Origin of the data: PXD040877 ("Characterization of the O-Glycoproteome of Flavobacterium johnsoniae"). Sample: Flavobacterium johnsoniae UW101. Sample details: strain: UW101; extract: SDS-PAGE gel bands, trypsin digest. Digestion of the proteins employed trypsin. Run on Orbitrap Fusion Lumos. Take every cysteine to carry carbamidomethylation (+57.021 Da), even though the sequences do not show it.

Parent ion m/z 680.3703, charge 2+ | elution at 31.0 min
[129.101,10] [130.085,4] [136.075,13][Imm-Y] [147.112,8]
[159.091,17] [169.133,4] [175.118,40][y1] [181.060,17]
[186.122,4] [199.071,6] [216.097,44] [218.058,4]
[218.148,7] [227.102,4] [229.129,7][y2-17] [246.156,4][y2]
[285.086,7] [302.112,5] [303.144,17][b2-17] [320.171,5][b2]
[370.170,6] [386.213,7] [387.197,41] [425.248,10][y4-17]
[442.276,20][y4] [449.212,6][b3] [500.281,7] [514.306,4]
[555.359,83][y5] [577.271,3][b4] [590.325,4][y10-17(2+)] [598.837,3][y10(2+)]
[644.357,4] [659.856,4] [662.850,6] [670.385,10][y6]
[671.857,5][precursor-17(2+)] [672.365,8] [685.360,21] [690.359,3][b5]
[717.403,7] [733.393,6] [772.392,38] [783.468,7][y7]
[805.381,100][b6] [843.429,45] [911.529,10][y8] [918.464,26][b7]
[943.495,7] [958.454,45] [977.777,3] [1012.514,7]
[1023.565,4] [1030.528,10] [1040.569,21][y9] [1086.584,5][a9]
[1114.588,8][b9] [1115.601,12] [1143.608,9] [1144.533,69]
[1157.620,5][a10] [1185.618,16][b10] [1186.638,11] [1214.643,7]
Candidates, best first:
1. YREQLDIPVAR, confident, 99%
Modifications: none; Monoisotopic mass: 1358.7306 Da; Error: -3.4 ppm; Intensity explained: 45%; Backbone bonds with an ion: 9 of 10; Protein match: RNA polymerase, sigma 54 subunit, RpoN (Fjoh_0584, A5FME7)
Another precursor seems to contribute: SQWDASGQIPDR (2+, m/z 680.32): b2 216.10, y3 387.20, y4 500.28, y6 685.36, y7 772.39, y8 843.43, y9 958.45, y10 1144.53